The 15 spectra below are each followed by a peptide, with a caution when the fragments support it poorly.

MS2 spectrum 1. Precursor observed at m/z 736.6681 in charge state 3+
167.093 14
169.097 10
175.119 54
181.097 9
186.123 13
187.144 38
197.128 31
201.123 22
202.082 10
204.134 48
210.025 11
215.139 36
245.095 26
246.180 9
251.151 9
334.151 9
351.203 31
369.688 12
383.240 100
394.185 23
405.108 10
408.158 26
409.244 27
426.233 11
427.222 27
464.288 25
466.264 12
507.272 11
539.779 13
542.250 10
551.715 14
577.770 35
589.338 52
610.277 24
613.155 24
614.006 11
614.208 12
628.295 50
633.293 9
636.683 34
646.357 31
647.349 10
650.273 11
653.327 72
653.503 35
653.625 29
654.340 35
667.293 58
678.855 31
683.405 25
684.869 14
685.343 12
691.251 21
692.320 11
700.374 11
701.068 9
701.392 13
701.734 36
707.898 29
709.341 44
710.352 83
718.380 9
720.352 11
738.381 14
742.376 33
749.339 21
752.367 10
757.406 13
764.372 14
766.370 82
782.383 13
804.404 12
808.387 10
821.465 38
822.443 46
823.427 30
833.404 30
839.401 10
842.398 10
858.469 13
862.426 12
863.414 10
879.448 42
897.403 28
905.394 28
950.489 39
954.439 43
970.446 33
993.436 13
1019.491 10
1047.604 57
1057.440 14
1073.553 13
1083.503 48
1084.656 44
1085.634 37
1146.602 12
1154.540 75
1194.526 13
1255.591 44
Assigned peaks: y2 at 246.180; y3 at 409.244; y5 at 653.327; y6 at 782.383; y7 at 897.403; y8 at 1057.440; b3 at 394.185; b4 at 507.272; b5 at 667.293; b5++ at 334.151; b6 at 766.370; b7 at 879.448; b8 at 950.489; y5-CH4SO at 589.338; y6-CH4SO at 718.380; y6-H2O at 764.372; y7-CH4SO at 833.404; y8-CH4SO at 993.436; b5-NH3 at 650.273; b6-NH3 at 749.339; b7-NH3 at 862.426; b9-H2O at 1019.491
Putative peptide: (cam)-QAHLC(cam)VLASNC(cam)DEPM(ox)YVK, about even, 60%; else QAH(cam)LC(cam)VLASNC(cam)DEPM(ox)YVK, less likely, 15%
Precursor neutral mass: 2206.982 Da

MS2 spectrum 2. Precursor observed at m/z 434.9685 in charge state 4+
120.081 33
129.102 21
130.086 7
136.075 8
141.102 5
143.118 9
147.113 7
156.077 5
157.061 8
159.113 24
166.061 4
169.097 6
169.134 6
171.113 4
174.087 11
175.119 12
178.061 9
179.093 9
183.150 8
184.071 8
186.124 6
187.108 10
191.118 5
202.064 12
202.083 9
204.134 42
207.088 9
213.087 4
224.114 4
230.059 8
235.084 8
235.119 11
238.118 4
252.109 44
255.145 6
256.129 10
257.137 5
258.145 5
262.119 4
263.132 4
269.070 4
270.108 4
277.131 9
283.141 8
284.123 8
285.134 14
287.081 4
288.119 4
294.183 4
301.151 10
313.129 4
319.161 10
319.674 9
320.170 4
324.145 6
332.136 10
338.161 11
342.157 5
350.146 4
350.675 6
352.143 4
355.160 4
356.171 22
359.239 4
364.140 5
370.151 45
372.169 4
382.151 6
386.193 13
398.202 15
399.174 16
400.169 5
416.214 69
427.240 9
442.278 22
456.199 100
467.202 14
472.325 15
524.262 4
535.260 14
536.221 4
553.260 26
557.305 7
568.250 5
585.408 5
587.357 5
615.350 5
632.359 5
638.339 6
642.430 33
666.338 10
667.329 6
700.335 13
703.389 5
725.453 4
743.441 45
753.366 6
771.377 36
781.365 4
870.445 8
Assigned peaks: y1 at 147.113; y2 at 204.134; y3 at 319.161; y4 at 416.214; y6 at 700.335; y6++ at 350.675; y7 at 771.377; y7++ at 386.193; y8 at 870.445; b2 at 252.109; b3 at 399.174; b4 at 456.199; b5++ at 277.131; b6 at 666.338; y1-H2O at 129.102; y1-NH3 at 130.086; y2-H2O at 186.124; y2-NH3 at 187.108; y3-H2O at 301.151; y4-H2O at 398.202; y5-H2O at 535.260; y7-H2O at 753.366; a2 at 224.114; a6 at 638.339; int. VA-CO at 143.118; int. VA at 171.113; int. NS-CO at 174.087; int. NS-H2O at 184.071; int. NS at 202.083; int. PD at 213.087; int. HP at 235.119; int. SVA at 258.145; int. PDG at 270.108; int. HF at 285.134; int. HFG at 342.157; int. HPD at 350.146; int. AFH at 356.171; immonium F at 120.081
Putative peptide: (cam)-GHFGPINSVAFHPDGK, about even, 60%; else GH(cam)FGPINSVAFHPDGK, less likely, 10%
Precursor neutral mass: 1735.845 Da

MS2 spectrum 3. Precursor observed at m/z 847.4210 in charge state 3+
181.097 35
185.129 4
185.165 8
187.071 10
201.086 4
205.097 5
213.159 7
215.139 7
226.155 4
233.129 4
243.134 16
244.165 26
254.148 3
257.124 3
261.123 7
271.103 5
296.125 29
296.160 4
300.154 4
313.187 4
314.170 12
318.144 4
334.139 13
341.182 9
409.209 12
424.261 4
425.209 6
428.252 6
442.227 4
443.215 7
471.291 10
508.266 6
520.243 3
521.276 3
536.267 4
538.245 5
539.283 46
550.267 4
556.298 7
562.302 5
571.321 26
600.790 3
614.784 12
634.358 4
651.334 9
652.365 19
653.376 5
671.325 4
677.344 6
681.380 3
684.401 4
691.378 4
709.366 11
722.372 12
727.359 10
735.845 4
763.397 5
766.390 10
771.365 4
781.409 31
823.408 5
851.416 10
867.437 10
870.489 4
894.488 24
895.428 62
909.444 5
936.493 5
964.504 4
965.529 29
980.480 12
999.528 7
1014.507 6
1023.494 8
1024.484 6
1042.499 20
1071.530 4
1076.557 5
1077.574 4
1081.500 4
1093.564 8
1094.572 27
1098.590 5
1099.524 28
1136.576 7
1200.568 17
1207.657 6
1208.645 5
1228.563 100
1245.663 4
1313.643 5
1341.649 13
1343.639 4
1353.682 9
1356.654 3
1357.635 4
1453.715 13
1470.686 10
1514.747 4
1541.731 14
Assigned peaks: y2 at 244.165; y8 at 999.528; y14++ at 823.408; b4 at 562.302; b5 at 709.366; b6 at 766.390; b7 at 895.428; b8 at 1042.499; b9 at 1099.524; b9++ at 550.267; b10 at 1228.563; b10++ at 614.784; b11 at 1341.649; b11++ at 671.325; b12 at 1470.686; b12++ at 735.845; b13 at 1541.731; b13++ at 771.365; y2-H2O at 226.155; y3-H2O at 341.182; b8-H2O at 1024.484; b9-H2O at 1081.500; a7 at 867.437; a8 at 1014.507; a9 at 1071.530; a10 at 1200.568; a11 at 1313.643; int. IEA-H2O at 296.160; int. GEI at 300.154; int. IEA at 314.170; int. FGE at 334.139; int. EIEA at 443.215
Putative peptide: IREYFGEFGEIEAIELPM(cam)DPK, about even, 45%; else IREYFGEFGEIEAIE(cam)LPMDPK, less likely, 20%; else IREYFGEFGEIEAIELPMD(cam)PK, less likely, 5%
Precursor neutral mass: 2539.241 Da

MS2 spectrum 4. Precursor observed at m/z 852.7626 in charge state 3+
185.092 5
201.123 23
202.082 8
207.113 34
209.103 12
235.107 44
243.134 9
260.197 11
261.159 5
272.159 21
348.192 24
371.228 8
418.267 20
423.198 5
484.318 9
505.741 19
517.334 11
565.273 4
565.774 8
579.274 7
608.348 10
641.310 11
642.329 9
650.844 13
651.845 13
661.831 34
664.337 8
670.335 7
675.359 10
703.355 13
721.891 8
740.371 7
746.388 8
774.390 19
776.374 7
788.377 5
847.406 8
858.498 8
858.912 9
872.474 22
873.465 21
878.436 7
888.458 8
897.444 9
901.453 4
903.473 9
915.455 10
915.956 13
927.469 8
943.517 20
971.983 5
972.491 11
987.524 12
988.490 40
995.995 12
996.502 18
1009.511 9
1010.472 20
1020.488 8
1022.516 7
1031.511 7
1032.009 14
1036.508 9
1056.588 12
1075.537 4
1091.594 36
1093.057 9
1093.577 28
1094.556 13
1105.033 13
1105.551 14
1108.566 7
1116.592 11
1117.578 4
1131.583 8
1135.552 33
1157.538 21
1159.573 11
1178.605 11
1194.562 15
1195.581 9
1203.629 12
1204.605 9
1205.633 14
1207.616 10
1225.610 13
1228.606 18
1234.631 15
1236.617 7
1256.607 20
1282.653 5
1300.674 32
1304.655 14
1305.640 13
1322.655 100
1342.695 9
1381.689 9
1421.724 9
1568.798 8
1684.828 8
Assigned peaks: y2 at 260.197; y4 at 418.267; y5 at 517.334; y8 at 858.498; y9 at 1009.511; y11 at 1225.610; y12 at 1322.655; y12++ at 661.831; y13 at 1421.724; y14 at 1568.798; y17++ at 927.469; y18++ at 995.995; y19++ at 1031.511; y20++ at 1105.033; b2 at 235.107; b3 at 348.192; b6 at 703.355; b7 at 774.390; b8 at 873.465; b9 at 988.490; b10 at 1135.552; b11 at 1234.631; b18++ at 1020.488; y4-NH3++ at 201.123; y11-H2O at 1207.616; y12-H2O at 1304.655; y12-NH3 at 1305.640; y14-NH3++ at 776.374; y19-H2O++ at 1022.516; a2 at 207.113; a6 at 675.359; int. PS at 185.092; int. AH at 209.103; int. LF at 261.159; int. GTL at 272.159; int. LVGT at 371.228; int. HAVD at 423.198; y18++ iso1 at 996.502; y19++ iso1 at 1032.009
Putative peptide: AYLFAHAVDFVPSEENNLVGTLK with a sodium ion in place of a proton (+21.982 Da) (unlocalised), highly likely, 90%
Protein match: Pre-rRNA-processing protein TSR1 homolog (TSR1, Q2NL82)
Protein positions: 251-273
Organism: Homo sapiens
Precursor neutral mass: 2555.266 Da

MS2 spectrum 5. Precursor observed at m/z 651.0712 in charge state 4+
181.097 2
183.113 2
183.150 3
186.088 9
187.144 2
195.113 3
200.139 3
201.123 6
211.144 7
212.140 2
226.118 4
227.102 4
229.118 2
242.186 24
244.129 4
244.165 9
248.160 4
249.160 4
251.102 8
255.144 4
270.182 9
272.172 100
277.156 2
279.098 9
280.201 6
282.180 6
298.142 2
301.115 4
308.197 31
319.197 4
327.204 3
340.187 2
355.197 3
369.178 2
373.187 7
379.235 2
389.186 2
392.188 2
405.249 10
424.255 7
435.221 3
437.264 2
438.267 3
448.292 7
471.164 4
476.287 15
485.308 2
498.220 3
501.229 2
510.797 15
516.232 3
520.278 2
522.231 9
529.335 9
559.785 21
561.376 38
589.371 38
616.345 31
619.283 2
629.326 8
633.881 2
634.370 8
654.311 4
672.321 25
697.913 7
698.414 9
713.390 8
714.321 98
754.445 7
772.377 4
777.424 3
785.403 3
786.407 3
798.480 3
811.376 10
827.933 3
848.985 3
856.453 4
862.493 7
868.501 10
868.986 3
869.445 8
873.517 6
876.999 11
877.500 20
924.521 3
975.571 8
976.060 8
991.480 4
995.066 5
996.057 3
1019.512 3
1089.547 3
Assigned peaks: y2 at 272.172; y5 at 629.326; y7 at 856.453; y8 at 1019.512; b2 at 270.182; b3 at 327.204; b6 at 672.321; b7 at 785.403; y2-NH3 at 255.144; b6-H2O at 654.311; a2 at 242.186; int. YIDK at 520.278; b7 iso1 at 786.407
Putative peptide: (cam)-VLGTEDLYDYIDKYNIELDPR, about even, 40%
Precursor neutral mass: 2600.256 Da

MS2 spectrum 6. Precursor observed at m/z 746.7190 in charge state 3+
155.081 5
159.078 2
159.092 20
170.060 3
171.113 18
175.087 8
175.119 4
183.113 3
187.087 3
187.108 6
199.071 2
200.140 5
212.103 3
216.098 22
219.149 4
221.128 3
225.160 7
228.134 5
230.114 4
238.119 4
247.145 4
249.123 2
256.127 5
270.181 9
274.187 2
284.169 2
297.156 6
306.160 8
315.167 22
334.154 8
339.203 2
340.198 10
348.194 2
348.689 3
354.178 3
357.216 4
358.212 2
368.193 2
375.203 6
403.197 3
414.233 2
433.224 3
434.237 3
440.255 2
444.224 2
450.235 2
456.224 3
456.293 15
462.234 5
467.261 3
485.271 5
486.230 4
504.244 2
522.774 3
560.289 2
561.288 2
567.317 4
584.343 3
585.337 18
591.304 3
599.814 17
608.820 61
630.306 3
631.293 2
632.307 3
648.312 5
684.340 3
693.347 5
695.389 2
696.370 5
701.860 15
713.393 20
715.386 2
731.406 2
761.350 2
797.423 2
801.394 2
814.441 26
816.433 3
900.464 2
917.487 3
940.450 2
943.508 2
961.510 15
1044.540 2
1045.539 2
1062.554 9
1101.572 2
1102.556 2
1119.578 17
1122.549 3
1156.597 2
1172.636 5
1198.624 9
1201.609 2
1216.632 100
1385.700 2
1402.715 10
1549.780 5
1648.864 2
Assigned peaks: y1 at 175.119; y8 at 961.510; y10++ at 560.289; y11 at 1216.632; y11++ at 608.820; b1 at 159.078; b2 at 256.127; b11 at 1119.578; y6-H2O++ at 357.216; y8-H2O at 943.508; y10-NH3 at 1102.556; y11-H2O at 1198.624; y11-H2O++ at 599.814; b2-H2O at 238.119; b11-H2O at 1101.572; a2 at 228.134; a3 at 315.167
Putative peptide: (cam)-TPSSSPPITPPASETKIMSPR, about even, 40%
Precursor neutral mass: 2237.135 Da

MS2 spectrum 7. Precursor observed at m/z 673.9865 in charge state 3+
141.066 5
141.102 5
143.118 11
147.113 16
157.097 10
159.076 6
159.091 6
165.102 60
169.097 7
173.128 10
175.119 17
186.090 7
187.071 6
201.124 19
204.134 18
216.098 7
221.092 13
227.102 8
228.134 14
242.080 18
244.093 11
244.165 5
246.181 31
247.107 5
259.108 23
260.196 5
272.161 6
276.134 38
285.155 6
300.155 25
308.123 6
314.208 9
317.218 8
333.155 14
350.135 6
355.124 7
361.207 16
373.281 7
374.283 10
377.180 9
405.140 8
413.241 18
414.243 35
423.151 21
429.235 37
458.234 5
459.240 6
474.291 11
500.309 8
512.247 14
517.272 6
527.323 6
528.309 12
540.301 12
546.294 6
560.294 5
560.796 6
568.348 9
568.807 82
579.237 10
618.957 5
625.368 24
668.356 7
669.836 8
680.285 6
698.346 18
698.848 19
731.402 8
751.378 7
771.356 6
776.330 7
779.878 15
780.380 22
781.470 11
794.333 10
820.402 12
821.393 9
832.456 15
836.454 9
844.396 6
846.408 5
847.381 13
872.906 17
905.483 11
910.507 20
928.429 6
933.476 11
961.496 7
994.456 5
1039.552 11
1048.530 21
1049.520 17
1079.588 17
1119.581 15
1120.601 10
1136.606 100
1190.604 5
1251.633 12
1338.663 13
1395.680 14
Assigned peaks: no ion series assigned
Putative peptide: no confident match
Precursor neutral mass: 2018.938 Da

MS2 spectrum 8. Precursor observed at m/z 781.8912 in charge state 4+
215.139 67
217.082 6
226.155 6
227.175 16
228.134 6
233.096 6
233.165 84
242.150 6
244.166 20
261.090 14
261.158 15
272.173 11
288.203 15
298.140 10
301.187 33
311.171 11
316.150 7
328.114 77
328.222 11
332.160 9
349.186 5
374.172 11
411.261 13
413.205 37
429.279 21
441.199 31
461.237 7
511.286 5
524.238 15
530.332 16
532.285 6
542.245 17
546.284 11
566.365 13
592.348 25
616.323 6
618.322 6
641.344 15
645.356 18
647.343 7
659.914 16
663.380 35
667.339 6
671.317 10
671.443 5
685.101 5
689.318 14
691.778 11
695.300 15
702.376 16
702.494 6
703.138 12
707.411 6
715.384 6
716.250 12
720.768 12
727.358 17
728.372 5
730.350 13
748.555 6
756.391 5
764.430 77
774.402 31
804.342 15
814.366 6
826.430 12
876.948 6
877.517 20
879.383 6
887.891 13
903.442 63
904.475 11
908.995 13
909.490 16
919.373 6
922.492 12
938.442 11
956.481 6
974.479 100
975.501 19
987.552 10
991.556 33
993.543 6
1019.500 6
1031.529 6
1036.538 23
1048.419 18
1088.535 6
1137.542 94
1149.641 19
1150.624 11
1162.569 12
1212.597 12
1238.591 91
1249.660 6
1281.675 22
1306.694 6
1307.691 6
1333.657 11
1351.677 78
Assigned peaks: y2 at 244.166; y3 at 429.279; y4 at 592.348; y5 at 663.380; y6 at 764.430; y7 at 877.517; y8 at 991.556; y11 at 1306.694; y16++ at 908.995; y19++ at 1088.535; y21++ at 1212.597; b2 at 261.158; y2-H2O at 226.155; a2 at 233.165; y16++ iso1 at 909.490; y11 iso1 at 1307.691
Putative peptide: FIPDDITFDDEPKDVASEVNLTAYK(cam)PK, about even, 40%
Precursor neutral mass: 3123.536 Da

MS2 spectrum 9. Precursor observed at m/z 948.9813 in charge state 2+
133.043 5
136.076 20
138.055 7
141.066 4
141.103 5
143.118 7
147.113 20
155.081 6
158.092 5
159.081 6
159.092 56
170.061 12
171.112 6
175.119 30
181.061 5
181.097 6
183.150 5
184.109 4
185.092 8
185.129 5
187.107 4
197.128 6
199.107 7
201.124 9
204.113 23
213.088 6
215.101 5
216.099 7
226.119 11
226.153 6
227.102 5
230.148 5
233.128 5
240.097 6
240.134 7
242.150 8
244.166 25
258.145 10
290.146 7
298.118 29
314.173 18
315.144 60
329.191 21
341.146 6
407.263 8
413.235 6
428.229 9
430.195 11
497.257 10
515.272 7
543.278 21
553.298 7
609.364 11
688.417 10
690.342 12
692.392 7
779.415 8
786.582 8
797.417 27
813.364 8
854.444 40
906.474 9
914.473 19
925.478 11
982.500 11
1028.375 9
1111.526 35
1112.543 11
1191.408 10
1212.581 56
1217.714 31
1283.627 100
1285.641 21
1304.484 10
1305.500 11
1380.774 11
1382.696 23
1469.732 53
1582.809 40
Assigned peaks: y1 at 175.119; y3 at 329.191; y7 at 854.444; y8 at 982.500; y9 at 1111.526; y10 at 1212.581; y11 at 1283.627; y12 at 1382.696; y13 at 1469.732; y14 at 1582.809; b2 at 315.144; b3 at 428.229; y1-NH3 at 158.092; b2-NH3 at 298.118; b4-H2O at 497.257; int. VA-CO at 143.118; int. GP at 155.081; int. VA at 171.112; int. SV at 187.107; int. LS at 201.124; int. QP at 226.119; int. SVA-H2O at 240.134; int. QL at 242.150; int. SVA at 258.145; int. ATEQ at 430.195; immonium W at 159.092
Putative peptide: WQLSVATEQPE(cam)LEGPR, less likely, 35%; else WQLSVATE(cam)QPELEGPR, less likely, 30%; else WQLSVATEQPELE(cam)GPR, less likely, 10%
Precursor neutral mass: 1895.948 Da

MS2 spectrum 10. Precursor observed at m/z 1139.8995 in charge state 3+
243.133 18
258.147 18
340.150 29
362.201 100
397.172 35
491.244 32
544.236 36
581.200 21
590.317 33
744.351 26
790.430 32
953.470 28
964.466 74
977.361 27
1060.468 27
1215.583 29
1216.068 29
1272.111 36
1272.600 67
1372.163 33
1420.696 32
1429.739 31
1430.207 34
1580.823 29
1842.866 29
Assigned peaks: y3 at 362.201; y4 at 491.244; y5 at 590.317; y7 at 790.430; y8 at 964.466; y20++ at 1215.583; y21++ at 1272.111; y23++ at 1372.163; b2 at 243.133; y2-NH3 at 258.147; b3-H2O at 340.150; b4-H2O at 397.172; b5-H2O at 544.236; b7-H2O at 744.351
Putative peptide: ELDGFLSILC(cam)NNLHELQENTIC(pam)SLVESQK, about even, 40%
Precursor neutral mass: 3416.677 Da

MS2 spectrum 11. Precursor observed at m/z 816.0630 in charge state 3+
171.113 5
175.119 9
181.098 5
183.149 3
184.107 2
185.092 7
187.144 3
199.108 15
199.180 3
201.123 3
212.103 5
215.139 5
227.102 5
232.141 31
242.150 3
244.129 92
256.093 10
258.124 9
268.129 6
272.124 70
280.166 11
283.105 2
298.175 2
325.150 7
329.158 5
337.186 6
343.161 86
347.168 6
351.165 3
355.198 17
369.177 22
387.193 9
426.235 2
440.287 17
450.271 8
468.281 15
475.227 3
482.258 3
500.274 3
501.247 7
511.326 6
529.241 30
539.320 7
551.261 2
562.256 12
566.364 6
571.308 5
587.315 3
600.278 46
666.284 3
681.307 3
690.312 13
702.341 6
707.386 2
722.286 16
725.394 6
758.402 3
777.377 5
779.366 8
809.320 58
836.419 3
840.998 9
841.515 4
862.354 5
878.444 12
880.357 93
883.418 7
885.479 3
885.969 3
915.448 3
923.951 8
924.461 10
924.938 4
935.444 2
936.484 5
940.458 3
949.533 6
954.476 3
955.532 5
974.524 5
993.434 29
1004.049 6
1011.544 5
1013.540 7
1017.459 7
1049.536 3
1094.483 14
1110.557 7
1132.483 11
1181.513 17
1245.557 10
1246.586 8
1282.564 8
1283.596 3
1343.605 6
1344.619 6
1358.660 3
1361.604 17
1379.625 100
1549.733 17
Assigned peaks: y1 at 175.119; y2 at 232.141; y3 at 347.168; y4 at 475.227; y5 at 562.256; y6 at 722.286; y7 at 809.320; y8 at 880.357; y9 at 993.434; y10 at 1094.483; y11 at 1181.513; y12 at 1282.564; y13 at 1379.625; y13++ at 690.312; y15 at 1549.733; y18++ at 923.951; b2 at 272.124; b3 at 343.161; b4 at 529.241; b5 at 600.278; b9 at 954.476; y3-H2O at 329.158; y8-H2O at 862.354; y13-H2O at 1361.604; y13-H2O++ at 681.307; y18-NH3++ at 915.448; b3-H2O at 325.150; b10-H2O at 1049.536; a2 at 244.129; a4 at 501.247; int. VA at 171.113; int. PT-H2O at 181.098; int. PS at 185.092; int. TI-CO at 187.144; int. PT at 199.108; int. SI at 201.123; int. TI at 215.139; int. AW at 258.124; int. PSI-H2O at 280.166; int. PSI at 298.175; int. PSIG at 355.198; int. PSIGL at 468.281; int. PTSTI at 500.274; int. PTSTIA at 571.308
Putative peptide: (cam)-DVAWAPSIGLPTSTIASC(cam)SQDGR, more likely than not, 70%
Precursor neutral mass: 2445.167 Da

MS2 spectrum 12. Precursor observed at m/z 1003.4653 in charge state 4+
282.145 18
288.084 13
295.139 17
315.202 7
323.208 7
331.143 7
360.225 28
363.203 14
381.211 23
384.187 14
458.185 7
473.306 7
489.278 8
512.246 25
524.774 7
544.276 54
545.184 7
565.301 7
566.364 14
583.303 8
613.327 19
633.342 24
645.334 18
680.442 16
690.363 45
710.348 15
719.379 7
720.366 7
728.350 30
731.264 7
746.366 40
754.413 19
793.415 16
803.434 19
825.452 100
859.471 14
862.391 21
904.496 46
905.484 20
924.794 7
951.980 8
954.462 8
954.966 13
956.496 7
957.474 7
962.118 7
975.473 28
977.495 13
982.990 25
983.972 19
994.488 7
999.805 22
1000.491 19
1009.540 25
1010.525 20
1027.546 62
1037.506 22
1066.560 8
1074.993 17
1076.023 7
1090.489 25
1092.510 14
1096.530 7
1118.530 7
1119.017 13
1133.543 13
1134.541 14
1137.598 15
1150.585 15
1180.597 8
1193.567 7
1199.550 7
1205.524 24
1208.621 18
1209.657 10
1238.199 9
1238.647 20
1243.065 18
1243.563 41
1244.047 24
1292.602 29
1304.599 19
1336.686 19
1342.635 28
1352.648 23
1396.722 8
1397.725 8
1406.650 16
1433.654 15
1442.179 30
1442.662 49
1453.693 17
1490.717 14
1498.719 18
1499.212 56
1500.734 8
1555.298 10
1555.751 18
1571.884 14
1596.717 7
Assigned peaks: y4 at 489.278; y7 at 862.391; y8 at 975.473; y9 at 1090.489; y10 at 1205.524; y11 at 1304.599; y12 at 1433.654; y13 at 1596.717; y18++ at 1074.993; y21++ at 1243.563; y23++ at 1342.635; y25++ at 1442.662; y25+++ at 962.118; y26++ at 1499.212; y26+++ at 999.805; y27++ at 1555.751; y27+++ at 1037.506; b5 at 458.185; b18++ at 1000.491; y8-H2O at 957.474; y26-NH3++ at 1490.717; b22-NH3++ at 1199.550; int. DGD at 288.084
Putative peptide: AVDGDEQWILAEVVSYSHATN(deam)KYEVDDIDEEGKER, about even, 45%; else AVDGDEQWILAEVVSYSHATNKYEVDDIDEEGKER via the M+1 peak, less likely, 15%; else AVDGDEQ(deam)WILAEVVSYSHATNKYEVDDIDEEGKER, less likely, 5%
Precursor neutral mass: 4009.832 Da

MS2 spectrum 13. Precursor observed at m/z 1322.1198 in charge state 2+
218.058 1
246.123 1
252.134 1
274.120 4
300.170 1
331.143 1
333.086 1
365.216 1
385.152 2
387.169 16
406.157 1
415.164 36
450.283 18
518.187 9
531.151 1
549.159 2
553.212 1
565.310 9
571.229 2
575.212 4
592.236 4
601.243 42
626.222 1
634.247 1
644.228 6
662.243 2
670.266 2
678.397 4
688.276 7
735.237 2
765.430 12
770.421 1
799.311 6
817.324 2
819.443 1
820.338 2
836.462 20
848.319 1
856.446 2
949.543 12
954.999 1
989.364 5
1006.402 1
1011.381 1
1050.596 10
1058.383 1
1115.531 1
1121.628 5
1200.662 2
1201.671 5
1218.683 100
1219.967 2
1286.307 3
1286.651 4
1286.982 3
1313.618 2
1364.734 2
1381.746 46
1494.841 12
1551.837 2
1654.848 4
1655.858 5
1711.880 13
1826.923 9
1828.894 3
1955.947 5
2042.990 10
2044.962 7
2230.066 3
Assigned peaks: y3 at 450.283; y4 at 565.310; y5 at 678.397; y6 at 765.430; y7 at 836.462; y8 at 949.543; y9 at 1050.596; y10 at 1121.628; y11 at 1218.683; y12 at 1381.746; y13 at 1494.841; y14 at 1654.848; y15 at 1711.880; y15++ at 856.446; y16 at 1826.923; y17 at 1955.947; y18 at 2042.990; b4 at 415.164; b5 at 601.243; b6 at 688.276; b7 at 817.324; b9 at 989.364; y7-NH3 at 819.443; y11-H2O at 1200.662; y11-NH3 at 1201.671; y12-NH3 at 1364.734; b6-H2O at 670.266; b7-H2O at 799.311; a4 at 387.169; p-NH3++ at 1313.618; int. GC(cam) at 218.058; int. WS-CO at 246.123; int. WS at 274.120; int. IW at 300.170; int. GC(cam)I at 331.143; int. DGC(cam) at 333.086; int. WSED at 518.187; y14 iso1 at 1655.858
Putative peptide: C(pyrocam)SAIWSEDGC(cam)IYPATIASIDFKR, more likely than not, 70%
Precursor neutral mass: 2642.225 Da

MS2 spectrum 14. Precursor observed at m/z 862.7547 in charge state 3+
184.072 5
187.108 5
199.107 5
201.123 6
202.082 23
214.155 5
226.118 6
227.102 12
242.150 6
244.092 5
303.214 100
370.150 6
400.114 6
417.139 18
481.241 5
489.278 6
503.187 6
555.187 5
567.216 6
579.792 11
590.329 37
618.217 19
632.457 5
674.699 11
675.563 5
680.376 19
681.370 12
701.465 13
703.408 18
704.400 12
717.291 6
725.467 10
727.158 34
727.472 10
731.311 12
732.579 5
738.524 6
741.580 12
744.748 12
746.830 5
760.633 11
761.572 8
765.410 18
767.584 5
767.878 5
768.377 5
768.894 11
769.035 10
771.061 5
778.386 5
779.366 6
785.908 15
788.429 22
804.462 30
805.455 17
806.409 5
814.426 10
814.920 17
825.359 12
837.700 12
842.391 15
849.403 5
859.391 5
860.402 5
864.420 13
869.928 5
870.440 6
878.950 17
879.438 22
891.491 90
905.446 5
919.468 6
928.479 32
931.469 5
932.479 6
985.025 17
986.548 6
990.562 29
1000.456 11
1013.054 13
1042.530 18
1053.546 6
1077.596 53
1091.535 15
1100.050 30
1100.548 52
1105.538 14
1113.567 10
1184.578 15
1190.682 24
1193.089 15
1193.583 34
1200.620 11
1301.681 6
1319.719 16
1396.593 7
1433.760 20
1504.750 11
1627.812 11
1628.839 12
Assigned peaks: y2 at 303.214; y4 at 489.278; y5 at 590.329; y6 at 703.408; y7 at 804.462; y8 at 891.491; y9 at 990.562; y10 at 1077.596; y11 at 1190.682; y12 at 1319.719; y13 at 1433.760; y14++ at 785.908; y15++ at 814.426; y16++ at 878.950; y17++ at 928.479; y18++ at 985.025; y19++ at 1042.530; y20++ at 1100.050; y21++ at 1193.089; b2 at 202.082; b4 at 503.187; b5 at 618.217; b6 at 731.311; b12 at 1396.593; y16-H2O++ at 869.928; y16-NH3++ at 870.440; y17-H2O++ at 919.468; y20-NH3++ at 1091.535; y21-NH3++ at 1184.578; b2-H2O at 184.072; b3-H2O at 370.150; b13-NH3++ at 746.830; int. SV at 187.108; int. LS at 201.123; int. NE at 244.092; int. WDD at 417.139; y20++ iso1 at 1100.548; y21++ iso1 at 1193.583
Putative peptide: (cam)-GSWDDLVEGHNELSVSTLTADKR, more likely than not, 70%
Precursor neutral mass: 2585.242 Da

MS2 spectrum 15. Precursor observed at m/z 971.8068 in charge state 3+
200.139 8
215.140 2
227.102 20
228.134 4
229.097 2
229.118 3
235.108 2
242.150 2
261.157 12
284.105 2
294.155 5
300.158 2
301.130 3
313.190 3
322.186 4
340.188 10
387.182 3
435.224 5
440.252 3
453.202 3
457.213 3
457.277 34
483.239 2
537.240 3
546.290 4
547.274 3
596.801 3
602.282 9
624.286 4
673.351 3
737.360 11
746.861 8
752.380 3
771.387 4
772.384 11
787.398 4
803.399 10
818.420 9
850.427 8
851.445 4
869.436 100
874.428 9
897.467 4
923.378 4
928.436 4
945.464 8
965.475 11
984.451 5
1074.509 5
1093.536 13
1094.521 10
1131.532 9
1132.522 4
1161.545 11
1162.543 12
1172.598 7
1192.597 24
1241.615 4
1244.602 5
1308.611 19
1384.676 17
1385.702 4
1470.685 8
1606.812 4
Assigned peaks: y2 at 261.157; y4 at 457.277; y6 at 673.351; y7 at 787.398; y8 at 874.428; y9 at 945.464; y10 at 1074.509; y11 at 1161.545; y12 at 1308.611; b2 at 294.155; b4 at 537.240; b5 at 624.286; b6 at 737.360; b7 at 850.427; b8 at 965.475; b8++ at 483.239; b9 at 1093.536; b9++ at 547.274; b10 at 1192.597; b10++ at 596.801; b12++ at 746.861; b13++ at 803.399; y4-NH3 at 440.252; y9-NH3 at 928.436; y22-H2O++ at 1244.602; int. QV-CO at 200.139; int. EP at 227.102; int. QV at 228.134; int. LD at 229.118; int. FS at 235.108; int. WN at 301.130; y11 iso1 at 1162.543
Putative peptide: (cam)-VHNESILDQVWNIFSEASNSEPVNK, about even, 45%; else VH(cam)NESILDQVWNIFSEASNSEPVNK, less likely, 25%
Precursor neutral mass: 2912.399 Da

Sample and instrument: Species: Homo sapiens. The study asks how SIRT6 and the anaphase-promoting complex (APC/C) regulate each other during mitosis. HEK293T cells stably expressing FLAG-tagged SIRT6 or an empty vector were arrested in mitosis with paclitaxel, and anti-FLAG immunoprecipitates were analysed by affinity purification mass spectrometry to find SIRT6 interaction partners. Conditions of this sample: strain: HEK293T; material: cells; treatment: paclitaxel (mitotic arrest); time: mitosis; medium: DMEM with 10% fetal bovine serum; extract: anti-FLAG immunoprecipitation, in-gel digest. Protease used: trypsin. MS/MS on Q Exactive HF, fragmentation by HCD.